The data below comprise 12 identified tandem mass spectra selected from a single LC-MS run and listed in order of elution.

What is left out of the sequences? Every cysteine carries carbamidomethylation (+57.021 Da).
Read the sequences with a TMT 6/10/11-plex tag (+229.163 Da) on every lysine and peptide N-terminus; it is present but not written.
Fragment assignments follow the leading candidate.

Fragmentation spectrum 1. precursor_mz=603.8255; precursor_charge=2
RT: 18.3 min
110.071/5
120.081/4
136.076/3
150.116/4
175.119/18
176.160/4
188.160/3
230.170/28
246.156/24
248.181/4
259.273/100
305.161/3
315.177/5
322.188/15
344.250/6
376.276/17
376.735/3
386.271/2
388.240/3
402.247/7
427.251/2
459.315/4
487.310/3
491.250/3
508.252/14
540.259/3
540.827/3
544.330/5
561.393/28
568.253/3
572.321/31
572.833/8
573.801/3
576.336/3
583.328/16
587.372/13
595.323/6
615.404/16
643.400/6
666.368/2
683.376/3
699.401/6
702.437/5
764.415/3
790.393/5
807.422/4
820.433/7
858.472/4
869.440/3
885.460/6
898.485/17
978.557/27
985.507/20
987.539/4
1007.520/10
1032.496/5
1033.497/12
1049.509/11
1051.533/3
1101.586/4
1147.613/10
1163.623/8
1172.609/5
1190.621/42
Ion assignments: 120.081 imm. F, 175.119 y1, 230.170 tag ion, 305.161 y2-NH3, 322.188 y2, 386.271 b1, 508.252 y4, 699.401 b4, 885.460 b6
Ranked matches:
1. RTPDGEFR (0.90)
Formula: C49[13C]4H84N15[15N]O16
Calculated monoisotopic mass: 1205.6356 Da
Precursor error: +0.7 ppm
Bond coverage: 4 of 7
Protein: Putative septation protein SpoVG (spoVG, P28015)
Species: Bacillus subtilis
Order taken from the database: T2-D4, G5-E6

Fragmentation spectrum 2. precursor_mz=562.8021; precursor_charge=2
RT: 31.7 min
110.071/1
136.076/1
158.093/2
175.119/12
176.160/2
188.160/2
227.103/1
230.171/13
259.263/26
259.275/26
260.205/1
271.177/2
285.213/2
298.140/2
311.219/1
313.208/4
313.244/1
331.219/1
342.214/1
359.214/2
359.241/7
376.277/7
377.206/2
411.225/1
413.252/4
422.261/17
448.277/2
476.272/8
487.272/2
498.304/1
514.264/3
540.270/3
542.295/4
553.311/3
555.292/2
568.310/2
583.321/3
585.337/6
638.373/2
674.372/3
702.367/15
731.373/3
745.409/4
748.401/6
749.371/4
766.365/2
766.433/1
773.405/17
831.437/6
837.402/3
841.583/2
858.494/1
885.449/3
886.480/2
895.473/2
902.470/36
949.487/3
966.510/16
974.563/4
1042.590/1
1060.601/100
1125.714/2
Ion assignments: 136.076 imm. Y, 158.093 y1-NH3, 175.119 y1, 230.171 tag ion, 271.177 y2-NH3, 342.214 y3-NH3, 359.241 y3, 377.206 b1, 476.272 b2-CH4SO, 540.270 b2, 568.310 y5-NH3, 585.337 y5, 702.367 b4-CH4SO, 731.373 y6-NH3, 748.401 y6, 766.365 b4, 773.405 b5-CH4SO, 837.402 b5
Ranked matches:
1. M[Oxidation]YPEAIR (0.90)
Formula: C47[13C]4H82N11[15N]O14S
Calculated monoisotopic mass: 1123.5899 Da
Precursor error: -0.2 ppm
Bond coverage: 5 of 6
Protein: Sporulation protein YpeB (ypeB, P38490)
Species: Bacillus subtilis
Order taken from the database: P3-E4

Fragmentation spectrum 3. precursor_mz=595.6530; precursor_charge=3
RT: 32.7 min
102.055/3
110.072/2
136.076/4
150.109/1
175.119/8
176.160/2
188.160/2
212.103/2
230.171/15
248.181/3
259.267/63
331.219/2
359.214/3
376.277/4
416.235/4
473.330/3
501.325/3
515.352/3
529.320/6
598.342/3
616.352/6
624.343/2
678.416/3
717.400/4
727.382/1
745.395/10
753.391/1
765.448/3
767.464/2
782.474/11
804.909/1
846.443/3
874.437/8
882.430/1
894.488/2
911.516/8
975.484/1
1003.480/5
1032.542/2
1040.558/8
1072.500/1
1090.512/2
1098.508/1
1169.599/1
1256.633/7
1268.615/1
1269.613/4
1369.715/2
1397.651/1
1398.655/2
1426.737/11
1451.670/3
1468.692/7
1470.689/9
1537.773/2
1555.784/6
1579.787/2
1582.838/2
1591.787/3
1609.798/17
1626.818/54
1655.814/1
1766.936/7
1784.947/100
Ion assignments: 102.055 imm. E, 136.076 imm. Y, 175.119 y1, 230.171 tag ion, 331.219 a1, 359.214 b1, 416.235 b2, 501.325 a3, 515.352 y2-NH3, 529.320 b3, 598.342 b4-H2O, 616.352 b4, 678.416 y3-NH3, 717.400 a5, 727.382 b5-H2O, 745.395 b5, 765.448 y4-NH3, 782.474 y4, 846.443 a6, 874.437 b6, 894.488 y5-NH3, 911.516 y5, 975.484 a7, 1003.480 b7, 1040.558 y6, 1072.500 b8-H2O, 1090.512 b8, 1169.599 y7, 1256.633 y8, 1369.715 y9, 1426.737 y10, 1784.947 p
Ranked matches:
1. EGLSEEESYKR (0.99)
Formula: C71[13C]8H127N17[15N]2O27
Calculated monoisotopic mass: 1783.9358 Da
Precursor error: +0.8 ppm
Bond coverage: 9 of 10
Protein: NAD-dependent malic enzyme 3 (malS, O34389)
Species: Bacillus subtilis
Order taken from the database: Y9-K10

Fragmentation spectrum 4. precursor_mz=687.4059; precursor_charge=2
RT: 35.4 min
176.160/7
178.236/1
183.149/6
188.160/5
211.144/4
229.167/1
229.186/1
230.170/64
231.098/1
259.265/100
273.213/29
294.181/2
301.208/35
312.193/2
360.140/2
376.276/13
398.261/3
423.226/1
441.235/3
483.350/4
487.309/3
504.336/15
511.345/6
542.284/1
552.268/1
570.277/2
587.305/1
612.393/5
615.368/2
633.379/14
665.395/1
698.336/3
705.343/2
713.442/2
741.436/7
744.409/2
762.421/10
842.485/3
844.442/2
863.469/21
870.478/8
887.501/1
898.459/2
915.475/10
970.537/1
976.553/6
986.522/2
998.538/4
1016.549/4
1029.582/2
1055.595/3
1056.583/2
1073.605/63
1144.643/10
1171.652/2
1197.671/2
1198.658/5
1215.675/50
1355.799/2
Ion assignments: 183.149 internal PL-CO, 211.144 internal PL, 230.170 tag ion, 231.098 internal TE, 273.213 a1, 294.181 internal PLT-H2O, 301.208 b1, 312.193 internal PLT, 360.140 internal TEE, 376.276 y1, 398.261 b2, 441.235 internal PLTE, 483.350 a3, 487.309 y2-NH3, 504.336 y2, 511.345 b3, 570.277 internal PLTEE, 612.393 b4, 615.368 y3-H2O, 633.379 y3, 698.336 internal PLTEEQ, 713.442 a5, 741.436 b5, 744.409 y4-H2O, 762.421 y4, 842.485 a6, 863.469 y5, 870.478 b6, 970.537 a7, 976.553 y6, 998.538 b7, 1055.595 y7-H2O, 1056.583 y7-NH3, 1073.605 y7
Ranked matches:
1. APLTEEQK (0.99)
Formula: C55[13C]8H106N12[15N]2O19
Calculated monoisotopic mass: 1372.7968 Da
Precursor error: +0.3 ppm
Bond coverage: 7 of 7
Protein: Spore coat protein I (cotI, O34656)
Species: Bacillus subtilis
Order taken from the database: none

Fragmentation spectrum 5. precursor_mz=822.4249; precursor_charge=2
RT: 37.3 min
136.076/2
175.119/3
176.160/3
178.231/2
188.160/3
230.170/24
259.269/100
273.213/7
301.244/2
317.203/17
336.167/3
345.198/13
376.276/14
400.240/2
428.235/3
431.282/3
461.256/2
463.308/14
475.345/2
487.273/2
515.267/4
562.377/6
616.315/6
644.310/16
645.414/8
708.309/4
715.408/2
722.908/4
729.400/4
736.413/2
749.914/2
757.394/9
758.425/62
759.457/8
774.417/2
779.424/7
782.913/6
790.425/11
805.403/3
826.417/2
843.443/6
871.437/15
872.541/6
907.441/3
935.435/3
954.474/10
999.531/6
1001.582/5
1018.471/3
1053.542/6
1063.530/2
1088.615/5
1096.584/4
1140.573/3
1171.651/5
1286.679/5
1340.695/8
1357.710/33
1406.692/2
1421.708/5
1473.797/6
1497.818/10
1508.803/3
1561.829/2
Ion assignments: 230.170 tag ion, 317.203 a1, 345.198 b1, 376.276 y1, 428.235 b2-CH4SO, 463.308 y2, 515.267 b3-CH4SO, 562.377 y3, 644.310 b4-CH4SO, 645.414 y4-CH4SO, 708.309 b4, 757.394 b5-CH4SO, 759.457 y5-CH4SO, 790.425 p-CH4SO²⁺, 871.437 b6-CH4SO, 872.541 y6-CH4SO, 907.441 a6, 935.435 b6, 1001.582 y7-CH4SO, 1018.471 b7-CH4SO, 1088.615 y8-CH4SO
Ranked matches:
1. DM[Oxidation]SELNM[Oxidation]VSK (0.90)
Formula: C62[13C]8H120N14[15N]2O24S2
Calculated monoisotopic mass: 1642.8312 Da
Precursor error: +2.5 ppm
Bond coverage: 6 of 9
Protein: Uncharacterized protein YfhS (yfhS, O31585)
Species: Bacillus subtilis
Order taken from the database: M2-E4, L5-N6

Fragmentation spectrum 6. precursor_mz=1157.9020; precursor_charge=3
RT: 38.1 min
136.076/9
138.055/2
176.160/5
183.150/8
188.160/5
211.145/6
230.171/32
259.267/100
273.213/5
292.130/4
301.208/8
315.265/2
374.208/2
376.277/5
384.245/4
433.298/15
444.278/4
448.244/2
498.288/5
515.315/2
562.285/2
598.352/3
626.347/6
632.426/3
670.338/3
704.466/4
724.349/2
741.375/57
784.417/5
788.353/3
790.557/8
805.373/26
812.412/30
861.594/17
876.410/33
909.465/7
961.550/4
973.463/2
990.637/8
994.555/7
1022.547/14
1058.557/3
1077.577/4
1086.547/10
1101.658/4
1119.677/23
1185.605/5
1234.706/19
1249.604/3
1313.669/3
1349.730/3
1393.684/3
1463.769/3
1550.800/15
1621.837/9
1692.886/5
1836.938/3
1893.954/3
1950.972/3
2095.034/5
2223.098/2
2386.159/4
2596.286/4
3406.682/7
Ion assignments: 136.076 imm. Y, 183.150 internal PI-CO, 211.145 internal PI, 230.171 tag ion, 273.213 a1, 292.130 internal YQ, 301.208 b1, 374.208 internal PIY, 376.277 y1, 384.245 b2-CH4SO, 433.298 y2, 448.244 b2, 498.288 b3-CH4SO, 562.285 b3, 626.347 b4-CH4SO, 741.375 b5-CH4SO, 788.353 b5-NH3, 790.557 y3, 805.373 b5, 812.412 b6-CH4SO, 861.594 y4, 876.410 b6, 909.465 b7-CH4SO, 973.463 b7, 990.637 y5, 1022.547 b8-CH4SO, 1058.557 a8, 1086.547 b8, 1119.677 y6, 1185.605 b9-CH4SO, 1234.706 y7, 1249.604 b9, 1313.669 b10-CH4SO, 1349.730 y8, 1463.769 y9, 1550.800 y10, 1621.837 y11, 1692.886 y12, 1836.938 y14, 1893.954 y15, 1950.972 y16, 2095.034 y18, 2223.098 y19, 2386.159 y20, 2596.286 y22
Ranked matches:
1. AM[Oxidation]NQDAPIYQGSGGGSAASNDDEEAKGK (0.99)
Formula: C135[13C]12H234N37[15N]3O54S
Calculated monoisotopic mass: 3470.6828 Da
Precursor error: +0.4 ppm
Bond coverage: 24 of 27
Protein: PTS system fructose-specific EIIABC component (fruA, P71012)
Species: Bacillus subtilis
Order taken from the database: Q4-D5, G11-S12, G15-S16

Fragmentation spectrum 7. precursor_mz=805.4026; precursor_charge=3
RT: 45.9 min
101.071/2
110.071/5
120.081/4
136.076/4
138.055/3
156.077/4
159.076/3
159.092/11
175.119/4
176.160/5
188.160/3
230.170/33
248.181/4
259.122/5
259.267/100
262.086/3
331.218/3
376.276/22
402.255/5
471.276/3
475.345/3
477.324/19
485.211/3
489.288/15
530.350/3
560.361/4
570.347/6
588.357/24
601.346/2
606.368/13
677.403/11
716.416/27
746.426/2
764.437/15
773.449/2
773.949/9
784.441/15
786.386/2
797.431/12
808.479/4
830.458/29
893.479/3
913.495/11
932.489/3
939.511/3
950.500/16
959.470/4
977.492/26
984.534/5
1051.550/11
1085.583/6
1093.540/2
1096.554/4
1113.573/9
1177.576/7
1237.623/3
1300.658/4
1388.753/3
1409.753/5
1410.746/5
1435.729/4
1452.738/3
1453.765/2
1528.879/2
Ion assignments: 101.071 imm. Q, 159.076 internal AS, 159.092 imm. W, 230.170 tag ion, 262.086 internal NM[Oxidation], 331.218 b1, 376.276 y1, 402.255 b2, 471.276 b3-H2O, 477.324 y2, 489.288 b3, 560.361 a4, 570.347 b4-H2O, 588.357 b4, 606.368 y3, 677.403 y4, 716.416 b5, 746.426 y5-H2O, 764.437 y5, 830.458 b6, 893.479 y6, 913.495 b7-CH4SO, 932.489 y7-H2O, 950.500 y7, 977.492 b7, 984.534 b8-CH4SO, 1051.550 y8, 1113.573 b9-CH4SO, 1177.576 b9, 1237.623 y9
Ranked matches:
1. TASVQNM[Oxidation]AEWTGESAETK (0.99)
Formula: C96[13C]8H166N24[15N]2O37S
Calculated monoisotopic mass: 2413.1837 Da
Precursor error: +0.9 ppm
Bond coverage: 16 of 17
Protein: Uncharacterized metallophosphoesterase YunD (yunD, O32133)
Species: Bacillus subtilis
Order taken from the database: A8-E9

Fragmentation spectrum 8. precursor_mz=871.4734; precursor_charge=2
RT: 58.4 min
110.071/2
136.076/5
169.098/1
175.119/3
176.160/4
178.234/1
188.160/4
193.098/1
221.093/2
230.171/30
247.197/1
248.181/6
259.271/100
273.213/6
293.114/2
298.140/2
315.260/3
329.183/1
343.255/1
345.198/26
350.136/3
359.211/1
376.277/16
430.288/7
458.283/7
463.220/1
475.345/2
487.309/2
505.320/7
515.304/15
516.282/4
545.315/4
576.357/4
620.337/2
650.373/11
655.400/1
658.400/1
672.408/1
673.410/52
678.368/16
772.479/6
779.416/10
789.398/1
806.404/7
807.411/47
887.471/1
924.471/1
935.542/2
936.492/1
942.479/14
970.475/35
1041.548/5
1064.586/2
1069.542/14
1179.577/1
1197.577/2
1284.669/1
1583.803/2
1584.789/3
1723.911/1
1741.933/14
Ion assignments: 136.076 imm. Y, 169.098 internal PA, 193.098 internal GY-CO, 221.093 internal GY, 230.171 tag ion, 293.114 internal YE, 298.140 internal PAE, 345.198 b1, 350.136 internal GYE, 376.277 y1, 430.288 a2, 458.283 b2, 463.220 internal LGYE, 487.309 a3, 505.320 y2, 515.304 b3, 576.357 y3, 650.373 a4, 655.400 y4-H2O, 673.410 y4, 678.368 b4, 772.479 y5, 779.416 a5, 789.398 b5-H2O, 807.411 b5, 935.542 y6, 942.479 a6, 970.475 b6, 1041.548 a7, 1064.586 y7, 1069.542 b7, 1284.669 y9
Ranked matches:
1. DLGYEYVPAEK (0.99)
Formula: C75[13C]8H126N14[15N]2O24
Calculated monoisotopic mass: 1740.9340 Da
Precursor error: -1.0 ppm
Bond coverage: 10 of 10
Protein: Alanine dehydrogenase (ald, Q08352)
Species: Bacillus subtilis
Order taken from the database: none

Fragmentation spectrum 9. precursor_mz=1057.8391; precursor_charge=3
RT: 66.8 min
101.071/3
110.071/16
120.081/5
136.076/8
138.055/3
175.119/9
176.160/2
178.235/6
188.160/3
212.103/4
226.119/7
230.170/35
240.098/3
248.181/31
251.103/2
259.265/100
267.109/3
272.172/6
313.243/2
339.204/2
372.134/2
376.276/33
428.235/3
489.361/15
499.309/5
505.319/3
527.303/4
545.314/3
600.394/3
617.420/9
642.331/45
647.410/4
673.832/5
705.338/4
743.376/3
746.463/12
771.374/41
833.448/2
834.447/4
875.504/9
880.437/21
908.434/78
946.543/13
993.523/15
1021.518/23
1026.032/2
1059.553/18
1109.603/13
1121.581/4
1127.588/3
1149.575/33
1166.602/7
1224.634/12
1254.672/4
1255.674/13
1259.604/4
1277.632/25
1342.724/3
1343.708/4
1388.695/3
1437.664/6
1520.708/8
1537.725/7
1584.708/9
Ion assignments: 101.071 imm. Q, 110.071 imm. H, 136.076 imm. Y, 230.170 tag ion, 267.109 internal EH, 376.276 y1, 428.235 b2-NH3, 489.361 y2, 527.303 b3-NH3, 600.394 y3-NH3, 617.420 y3, 642.331 b4-NH3, 746.463 y4, 771.374 b5-NH3, 875.504 y5, 908.434 b6-NH3, 946.543 y6, 1021.518 b7-NH3, 1109.603 y7, 1149.575 b8-NH3, 1166.602 b8, 1224.634 y8, 1277.632 b9-NH3, 1437.664 b10-NH3
Ranked matches:
1. QSVDEHLQQCMQAYDYAEEQLK (0.90)
Formula: C130[13C]8H213N33[15N]2O46S2
Calculated monoisotopic mass: 3170.5054 Da
Precursor error: -3.1 ppm
Bond coverage: 9 of 21
Protein: Uncharacterized protein YtzC (ytzC, O32073)
Species: Bacillus subtilis
Order taken from the database: Q1-Q8, Q9-Y14

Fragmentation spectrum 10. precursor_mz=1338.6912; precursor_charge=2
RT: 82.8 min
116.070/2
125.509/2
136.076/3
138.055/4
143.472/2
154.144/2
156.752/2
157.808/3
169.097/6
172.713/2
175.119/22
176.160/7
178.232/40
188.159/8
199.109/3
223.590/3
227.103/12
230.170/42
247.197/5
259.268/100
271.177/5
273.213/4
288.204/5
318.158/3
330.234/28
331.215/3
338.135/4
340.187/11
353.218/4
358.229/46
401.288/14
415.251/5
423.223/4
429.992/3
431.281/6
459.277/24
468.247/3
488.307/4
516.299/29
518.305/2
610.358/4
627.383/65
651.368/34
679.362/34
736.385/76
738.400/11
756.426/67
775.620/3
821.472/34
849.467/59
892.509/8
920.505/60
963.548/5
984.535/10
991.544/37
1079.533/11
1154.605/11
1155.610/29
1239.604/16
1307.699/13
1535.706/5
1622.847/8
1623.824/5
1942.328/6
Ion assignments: 136.076 imm. Y, 169.097 internal AP, 175.119 y1, 199.109 internal EP-CO, 227.103 internal EP, 230.170 tag ion, 271.177 y2-NH3, 288.204 y2, 330.234 a1, 340.187 internal PEI, 353.218 internal IAAP, 358.229 b1, 401.288 y3, 431.281 a2, 459.277 b2, 468.247 internal PALAD, 488.307 a3, 516.299 b3, 610.358 y5-NH3, 627.383 y5, 651.368 a4, 679.362 b4, 736.385 b5, 756.426 y6, 821.472 a6, 849.467 b6, 892.509 a7, 920.505 b7, 963.548 a8, 984.535 y8, 991.544 b8, 1154.605 y10-CH4SO
Ranked matches:
1. QTGYGIAAPALADM[Oxidation]SLDEPEIIR (0.99)
Formula: C114[13C]4H191N28[15N]O39S
Calculated monoisotopic mass: 2675.3679 Da
Precursor error: -0.0 ppm
Bond coverage: 14 of 22
Protein: Stage IV sporulation protein A (spoIVA, P35149)
Species: Bacillus subtilis
Order taken from the database: P9-S15, L16-D17, P19-E20

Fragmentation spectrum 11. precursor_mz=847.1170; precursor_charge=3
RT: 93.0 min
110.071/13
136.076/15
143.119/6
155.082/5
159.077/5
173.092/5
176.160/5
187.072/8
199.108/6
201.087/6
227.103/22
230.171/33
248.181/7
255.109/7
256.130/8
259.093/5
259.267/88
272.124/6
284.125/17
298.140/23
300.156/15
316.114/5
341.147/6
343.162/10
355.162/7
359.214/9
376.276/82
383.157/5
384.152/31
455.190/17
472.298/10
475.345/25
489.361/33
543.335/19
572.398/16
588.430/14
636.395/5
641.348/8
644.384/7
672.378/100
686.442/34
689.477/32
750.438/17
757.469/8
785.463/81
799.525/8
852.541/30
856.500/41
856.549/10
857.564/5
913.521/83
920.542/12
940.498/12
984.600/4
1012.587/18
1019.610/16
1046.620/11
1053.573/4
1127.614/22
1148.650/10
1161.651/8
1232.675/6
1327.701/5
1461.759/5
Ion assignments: 136.076 imm. Y, 159.077 internal DA-CO, 173.092 internal AE-CO, 187.072 internal DA, 201.087 internal AE, 230.171 tag ion, 259.093 internal EE, 272.124 internal GVD, 316.114 internal DAE, 343.162 internal AGVD, 359.214 b1, 376.276 y1, 472.298 b2, 489.361 y2, 543.335 b3, 572.398 y3-CH4SO, 636.395 y3, 644.384 a4, 672.378 b4, 686.442 y4-CH4SO, 750.438 y4, 757.469 a5, 785.463 b5, 799.525 y5-CH4SO, 856.500 b6, 856.549 y6-CH4SO, 913.521 b7, 920.542 y6, 984.600 a8, 1012.587 b8, 1019.610 y7-CH4SO, 1127.614 b9, 1148.650 y8-CH4SO, 1327.701 b11
Ranked matches:
1. ELAEIAGVDAEEYGLNM[Oxidation]LK (0.99)
Formula: C106[13C]8H185N23[15N]2O37S
Calculated monoisotopic mass: 2538.3293 Da
Precursor error: -0.1 ppm
Bond coverage: 15 of 18
Protein: Manganese-dependent inorganic pyrophosphatase (ppaC, P37487)
Species: Bacillus subtilis
Order taken from the database: A10-E11, E12-Y13, G14-L15

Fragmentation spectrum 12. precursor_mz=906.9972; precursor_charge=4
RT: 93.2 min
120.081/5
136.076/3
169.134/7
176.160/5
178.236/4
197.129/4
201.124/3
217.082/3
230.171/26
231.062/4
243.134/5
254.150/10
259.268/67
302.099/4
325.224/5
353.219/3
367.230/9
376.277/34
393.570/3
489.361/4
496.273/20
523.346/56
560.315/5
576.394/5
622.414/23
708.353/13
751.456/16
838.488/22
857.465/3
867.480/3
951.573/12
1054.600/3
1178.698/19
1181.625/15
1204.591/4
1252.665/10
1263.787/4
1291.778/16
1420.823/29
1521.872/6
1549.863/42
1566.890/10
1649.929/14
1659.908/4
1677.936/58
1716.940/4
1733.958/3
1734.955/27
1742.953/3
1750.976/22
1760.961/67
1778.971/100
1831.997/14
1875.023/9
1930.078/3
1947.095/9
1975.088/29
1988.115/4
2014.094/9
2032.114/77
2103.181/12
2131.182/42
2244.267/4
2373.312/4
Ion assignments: 120.081 imm. F, 169.134 internal PV-CO, 197.129 internal PV, 201.124 internal LS, 217.082 internal SE, 230.171 tag ion, 231.062 internal DD, 243.134 internal IE, 254.150 internal PVG, 302.099 internal ADD, 353.219 internal PVGV, 367.230 b1, 376.277 y1, 393.570 b6³⁺, 496.273 b2, 523.346 y2, 622.414 y3, 708.353 b4, 751.456 y4, 838.488 y5, 951.573 y6, 1178.698 b6, 1181.625 y8, 1252.665 y9, 1263.787 a7, 1291.778 b7, 1420.823 b8, 1521.872 a9, 1549.863 b9, 1649.929 a10, 1659.908 b10-H2O, 1677.936 b10, 1750.976 a11, 1760.961 b11-H2O, 1778.971 b11, 1947.095 a13, 1975.088 b13, 2014.094 b14-H2O, 2032.114 b14, 2103.181 a15, 2131.182 b15, 2244.267 b16, 2373.312 b17
Ranked matches:
1. HEPDLKIEEQTPVGVLEADDLSEVFK (0.99)
Formula: C154[13C]12H265N34[15N]3O52
Calculated monoisotopic mass: 3623.9543 Da
Precursor error: +1.5 ppm
Bond coverage: 21 of 25
Protein: Spore coat protein B (cotB, P07789)
Species: Bacillus subtilis
Order taken from the database: P3-D4, L5-K6, P12-V13

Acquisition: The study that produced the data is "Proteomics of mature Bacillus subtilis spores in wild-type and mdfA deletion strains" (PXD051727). Sample organism: Bacillus subtilis PY79. Recorded for this sample: strain: PY79; material: mature spores; extract: high pH reversed-phase peptide fraction; fraction: 2. Peptides were produced with trypsin as the protease. MS instrument: Orbitrap Fusion.